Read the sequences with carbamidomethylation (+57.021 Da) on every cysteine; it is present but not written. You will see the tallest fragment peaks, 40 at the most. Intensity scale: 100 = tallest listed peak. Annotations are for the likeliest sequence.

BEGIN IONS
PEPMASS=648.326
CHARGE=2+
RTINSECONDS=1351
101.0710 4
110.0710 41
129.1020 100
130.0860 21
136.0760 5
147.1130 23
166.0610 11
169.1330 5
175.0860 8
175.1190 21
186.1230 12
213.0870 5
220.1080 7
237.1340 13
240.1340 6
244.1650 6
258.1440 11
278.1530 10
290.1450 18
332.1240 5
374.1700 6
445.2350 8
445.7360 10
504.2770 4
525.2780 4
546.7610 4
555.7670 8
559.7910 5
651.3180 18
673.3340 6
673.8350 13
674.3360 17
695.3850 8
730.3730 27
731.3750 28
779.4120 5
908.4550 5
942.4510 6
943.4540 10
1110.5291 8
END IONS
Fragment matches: y1 = 147.1130; y2 = 278.1530; y5 = 651.3180; y6 = 779.4120; y7 = 908.4550; y8 = 1110.5291; y8(2+) = 555.7670; b2 = 186.1230; b7(2+) = 445.2350; y1-18 = 129.1020; y1-17 = 130.0860; y8-18(2+) = 546.7610; int. PFE = 374.1700
Potential peptides:
1. GKW[Oxidation]EKPFEMK (confidence 90%)
Modifications: oxidation on W3 | Chemical formula: C60H90N14O16S | Intensity explained: 43% | Backbone bonds with an ion: 7 of 9 | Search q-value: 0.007

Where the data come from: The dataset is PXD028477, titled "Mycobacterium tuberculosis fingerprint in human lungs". Species listed for the study: Homo sapiens and Mycobacterium tuberculosis H37Rv. Sample details: material: exhaled breath condensate; extract: total protein, trypsin digest. Peptides were produced with trypsin as the protease. The instrument in this experiment was Q Exactive HF-X.